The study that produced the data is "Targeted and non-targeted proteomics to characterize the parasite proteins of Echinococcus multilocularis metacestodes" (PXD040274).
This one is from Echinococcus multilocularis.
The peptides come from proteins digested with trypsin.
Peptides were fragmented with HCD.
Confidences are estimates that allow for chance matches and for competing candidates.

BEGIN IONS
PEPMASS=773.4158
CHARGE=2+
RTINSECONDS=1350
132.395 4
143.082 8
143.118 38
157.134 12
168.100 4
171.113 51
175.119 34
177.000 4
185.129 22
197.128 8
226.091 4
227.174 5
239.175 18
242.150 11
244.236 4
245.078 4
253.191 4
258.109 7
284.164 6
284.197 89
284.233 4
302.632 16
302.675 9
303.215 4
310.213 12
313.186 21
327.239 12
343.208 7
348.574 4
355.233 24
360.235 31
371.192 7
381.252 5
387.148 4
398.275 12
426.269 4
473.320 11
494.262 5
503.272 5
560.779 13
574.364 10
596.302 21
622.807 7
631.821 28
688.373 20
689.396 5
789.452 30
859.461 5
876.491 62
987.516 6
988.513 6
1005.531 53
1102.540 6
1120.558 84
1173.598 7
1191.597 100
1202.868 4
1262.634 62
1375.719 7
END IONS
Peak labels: 175.119: y1 | 303.215: y2 | 360.235: y3 | 473.320: y4 | 574.364: y5 | 789.452: y7 | 876.491: y8 | 1005.531: y9 | 503.272: y9²⁺ | 1120.558: y10 | 560.779: y10²⁺ | 1191.597: y11 | 596.302: y11²⁺ | 1262.634: y12 | 631.821: y12²⁺ | 1375.719: y13 | 171.113: b2 | 284.197: b3 | 355.233: b4 | 426.269: b5 | 343.208: y3-NH3 | 859.461: y8-NH3 | 987.516: y9-H2O | 988.513: y9-NH3 | 494.262: y9-H2O²⁺ | 1102.540: y10-H2O | 143.118: a2 | 327.239: a4 | 398.275: a5 | 143.082: int AA | 157.134: int LA-CO | 185.129: int LA | 227.174: int LL | 245.078: int DE | 258.109: int AAD | 371.192: int LAAD | 387.148: int AADE
Sequences that fit:
- GLLAADESTNTIGKR (secure)
PTMs: none | Precursor mass error: +0.8 ppm | Backbone bonds with an ion: 12 of 14 | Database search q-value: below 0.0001 | Order taken from the database: G1-L2, T9-N10